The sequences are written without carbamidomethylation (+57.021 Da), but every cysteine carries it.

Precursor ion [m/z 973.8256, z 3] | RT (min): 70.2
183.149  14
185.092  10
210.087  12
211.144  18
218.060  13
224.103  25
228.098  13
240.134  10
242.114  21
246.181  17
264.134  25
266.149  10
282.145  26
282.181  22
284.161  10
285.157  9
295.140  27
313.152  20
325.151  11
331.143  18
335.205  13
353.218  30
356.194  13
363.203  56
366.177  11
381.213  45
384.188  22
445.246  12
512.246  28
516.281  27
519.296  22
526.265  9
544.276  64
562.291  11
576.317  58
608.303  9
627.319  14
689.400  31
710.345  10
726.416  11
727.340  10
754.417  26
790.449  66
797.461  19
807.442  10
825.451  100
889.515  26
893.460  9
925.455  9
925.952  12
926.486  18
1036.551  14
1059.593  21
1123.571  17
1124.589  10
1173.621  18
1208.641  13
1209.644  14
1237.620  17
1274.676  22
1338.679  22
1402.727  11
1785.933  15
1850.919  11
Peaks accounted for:
mz,ion
246.181,y(2) +VK
519.296,y(4) +CL
576.317,y(5) +G
689.400,y(6) +L
790.449,y(7) +T
889.515,y(8) +V
1036.551,y(9) +M[Oxidation]
1123.571,y(10) +S
562.291,y(10)++
1237.620,y(11) +N
1338.679,y(12) +T
925.455,y(18)++
1173.621,y(11)-CH4SO
1274.676,y(12)-CH4SO
1402.727,y(13)-CH4SO
893.460,y(18)-CH4SO++
228.098,b(2)-H2O
325.151,b(3)-H2O
608.303,b(6)-H2O
224.103,PGS-H2O internal
242.114,PGS internal
264.134,PPS-H2O internal
266.149,PSV-H2O internal
282.145,PPS internal
282.181,PLA internal
284.161,PSV internal
313.152,APGS internal
331.143,LGC internal
381.213,PPSV internal
384.188,PGSAA internal
445.246,YPLA internal
512.246,PGSAAQ internal
544.276,PPSVY internal
925.952,y(18)++ isotope
Leading candidate: [Carbamyl]-TTPPSVYPLAPGSAAQTNSM[Oxidation]VTLGCLVK [very low, 35%]; else other [moderate, 65%]
Precursor neutral mass: 2918.455 Da

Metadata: Organism: Homo sapiens. The study asks which proteins interact with endogenous CDIN1, a protein mutated in congenital dyserythropoietic anaemia type I, in an erythroid cell line. It also characterises the CDIN1–Codanin-1 complex as an RNA nuclease. Affinity purification mass spectrometry used HUDEP-2 cells with endogenously 3xFLAG-tagged CDIN1, compared against untagged wild-type cells. Experimental condition: strain: HUDEP-2. Digestion of the proteins employed trypsin. Measured on Q Exactive (HCD).